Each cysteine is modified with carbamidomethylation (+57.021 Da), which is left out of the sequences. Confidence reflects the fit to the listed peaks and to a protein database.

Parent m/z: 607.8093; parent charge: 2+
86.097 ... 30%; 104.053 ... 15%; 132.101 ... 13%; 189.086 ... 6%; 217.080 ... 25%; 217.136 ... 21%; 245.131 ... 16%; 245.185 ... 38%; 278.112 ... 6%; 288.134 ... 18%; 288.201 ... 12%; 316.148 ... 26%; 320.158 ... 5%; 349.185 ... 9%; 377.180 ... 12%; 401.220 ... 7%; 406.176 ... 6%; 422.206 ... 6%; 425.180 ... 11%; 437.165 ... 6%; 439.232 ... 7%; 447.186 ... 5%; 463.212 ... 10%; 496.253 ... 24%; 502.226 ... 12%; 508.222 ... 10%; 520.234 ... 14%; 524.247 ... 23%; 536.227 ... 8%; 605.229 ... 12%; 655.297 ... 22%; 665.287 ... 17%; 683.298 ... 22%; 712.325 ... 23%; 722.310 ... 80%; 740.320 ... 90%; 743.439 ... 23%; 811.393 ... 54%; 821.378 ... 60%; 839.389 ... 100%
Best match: TDVFGYGVMLL (0.99)
PTMs: none
Molecular formula: C57H87N11O16S
Calculated mass: 1213.6053 Da
Error: -1.0 ppm
Explained intensity: 81%
Backbone bonds with an ion: 9 of 10
Termini: one end was not made by the enzyme
Identified fragments:
86.097 ... 30% (Imm-L/I); 104.053 ... 15% (Imm-M); 132.101 ... 13% (y1); 189.086 ... 6% (a2); 217.080 ... 25% (b2); 217.136 ... 21% (int(ML-CO)); 245.131 ... 16% (int(ML)); 245.185 ... 38% (y2); 278.112 ... 6% (int(GYG)); 288.134 ... 18% (int(GVM)); 288.201 ... 12% (?); 316.148 ... 26% (b3); 320.158 ... 5% (int(YGV)); 349.185 ... 9% (?); 377.180 ... 12% (int(GYGV)); 401.220 ... 7% (int(GVML)); 406.176 ... 6% (?); 422.206 ... 6% (?); 425.180 ... 11% (int(FGYG)); 437.165 ... 6% (?); 439.232 ... 7% (?); 447.186 ... 5% (?); 463.212 ... 10% (b4); 496.253 ... 24% (?); 502.226 ... 12% (b5-H2O); 508.222 ... 10% (?); 520.234 ... 14% (b5); 524.247 ... 23% (?); 536.227 ... 8% (?); 605.229 ... 12% (?); 655.297 ... 22% (?); 665.287 ... 17% (b6-H2O); 683.298 ... 22% (b6); 712.325 ... 23% (a7); 722.310 ... 80% (b7-H2O); 740.320 ... 90% (b7); 743.439 ... 23% (?); 811.393 ... 54% (a8); 821.378 ... 60% (b8-H2O); 839.389 ... 100% (b8)

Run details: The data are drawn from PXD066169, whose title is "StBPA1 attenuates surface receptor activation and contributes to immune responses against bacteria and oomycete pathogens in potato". The sample comes from Solanum tuberosum. Sample conditions: material: recombinant protein (GST-StBPA) in vitro kinase reaction; treatment: MBP-StBAK1 kinase domain. Digest: trypsin. Acquisition was done on Q Exactive.